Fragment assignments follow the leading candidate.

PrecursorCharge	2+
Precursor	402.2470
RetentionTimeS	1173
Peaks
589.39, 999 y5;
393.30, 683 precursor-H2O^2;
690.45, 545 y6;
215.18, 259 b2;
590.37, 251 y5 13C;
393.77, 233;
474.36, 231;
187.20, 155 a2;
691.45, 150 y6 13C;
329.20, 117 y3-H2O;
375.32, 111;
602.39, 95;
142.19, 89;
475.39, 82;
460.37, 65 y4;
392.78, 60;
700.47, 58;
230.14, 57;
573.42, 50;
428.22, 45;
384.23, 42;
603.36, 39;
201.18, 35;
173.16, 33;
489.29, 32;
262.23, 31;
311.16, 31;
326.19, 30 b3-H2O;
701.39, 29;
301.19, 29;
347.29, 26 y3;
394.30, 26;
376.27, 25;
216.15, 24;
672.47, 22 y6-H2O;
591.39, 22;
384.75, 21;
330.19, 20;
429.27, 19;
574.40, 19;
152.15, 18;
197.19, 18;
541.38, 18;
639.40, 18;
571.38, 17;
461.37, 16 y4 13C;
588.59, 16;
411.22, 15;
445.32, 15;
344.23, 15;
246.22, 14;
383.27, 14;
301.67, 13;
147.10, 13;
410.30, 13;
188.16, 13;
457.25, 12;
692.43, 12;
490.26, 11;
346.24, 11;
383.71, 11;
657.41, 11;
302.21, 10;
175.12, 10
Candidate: ITELTVK
Match confidence: very high, 99%
Modifications: none; Monoisotopic mass: 802.4800 Da; Precursor error: -0.7 ppm; Backbone bonds with an ion: 4 of 6; Source protein: Transcription elongation factor GreA (greA, B7GTE2); Protein positions: 65-71; Species: Bifidobacterium longum; Neutral mass: 802.479 Da; Residues whose order the peaks leave open: T5-K7

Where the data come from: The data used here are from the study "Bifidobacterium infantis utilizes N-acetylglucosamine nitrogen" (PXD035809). Organisms in this study: Bifidobacterium longum subsp. infantis and Bifidobacterium longum subsp. infantis ATCC 15697 = JCM 1222 = DSM 20088. Conditions of this sample: strain: ATCC 15697 (UMA 272); material: cells; medium: modified MRS with L-cysteine 0.03% only; time: mid-exponential phase. Peptides were produced with trypsin as the protease. The spectra were recorded on Orbitrap Fusion. Fragment m/z values are accurate only to about 0.5.